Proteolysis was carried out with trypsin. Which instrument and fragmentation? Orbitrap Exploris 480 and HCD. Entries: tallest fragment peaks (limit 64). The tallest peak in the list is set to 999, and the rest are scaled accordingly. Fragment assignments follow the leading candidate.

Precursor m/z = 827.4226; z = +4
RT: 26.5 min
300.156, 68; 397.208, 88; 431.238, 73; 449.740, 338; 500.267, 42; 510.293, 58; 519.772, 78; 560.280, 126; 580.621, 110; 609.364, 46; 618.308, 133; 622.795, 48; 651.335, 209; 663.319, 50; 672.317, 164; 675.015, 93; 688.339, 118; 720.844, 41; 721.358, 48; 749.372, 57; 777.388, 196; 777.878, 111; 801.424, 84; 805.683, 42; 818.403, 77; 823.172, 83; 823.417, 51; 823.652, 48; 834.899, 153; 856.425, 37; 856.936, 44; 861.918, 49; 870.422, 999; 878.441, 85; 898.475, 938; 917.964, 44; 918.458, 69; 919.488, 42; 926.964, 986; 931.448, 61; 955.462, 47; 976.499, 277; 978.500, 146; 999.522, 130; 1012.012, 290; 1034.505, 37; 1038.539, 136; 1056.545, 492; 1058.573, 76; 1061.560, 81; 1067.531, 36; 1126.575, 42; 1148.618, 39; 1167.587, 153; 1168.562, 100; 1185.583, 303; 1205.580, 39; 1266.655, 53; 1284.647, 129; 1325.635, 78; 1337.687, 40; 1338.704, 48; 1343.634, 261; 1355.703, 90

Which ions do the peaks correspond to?
IN[Deamidated]A internal at 300.156, PIN[Deamidated]A internal at 397.208, y3 at 431.238, y7^2 at 449.740, y8^2 at 500.267, PIN[Deamidated]AL internal at 510.293, y9-18^2 at 519.772, y4 at 560.280, b16^3 at 580.621, PIN[Deamidated]ALV internal at 609.364, b17^3 at 618.308, b11^2 at 622.795, b18^3 at 651.335, b12-18^2 at 663.319, b12^2 at 672.317, b19^3 at 675.015, y5 at 688.339, b13^2 at 720.844, b14^2 at 777.388, y6 at 801.424, p-17^4 at 823.172, p-17^4 M+1 at 823.417, b15^2 at 834.899, b16-17^2 at 861.918, b16^2 at 870.422, y7 at 898.475, b17-18^2 at 917.964, b17-17^2 at 918.458, b17^2 at 926.964, b8 at 931.448, b18^2 at 976.499, y8 at 999.522, b19^2 at 1012.012, y9-18 at 1038.539, y9 at 1056.545, b20^2 at 1061.560, y10-18 at 1167.587, y10-17 at 1168.562, y10 at 1185.583, y11-18 at 1266.655, y11 at 1284.647, b12-18 at 1325.635, y12-18 at 1337.687, b12 at 1343.634, y12 at 1355.703

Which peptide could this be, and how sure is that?
TLANQEHHPESVPIN[Deamidated]ALVAVEGTPLQEQQR
Chance of being right: 95%
Close rivals: none in contention

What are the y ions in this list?
y3, y4, y5, y6, y7, y8, y9, y10, y11 and y12.

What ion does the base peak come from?
Ion: b16^2. m/z: 870.422. Corresponds to the first 16 residues (TLANQEHHPESVPINA), charge 2+.

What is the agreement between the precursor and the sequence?
The computed m/z is 827.4233; the error is therefore -0.8 ppm.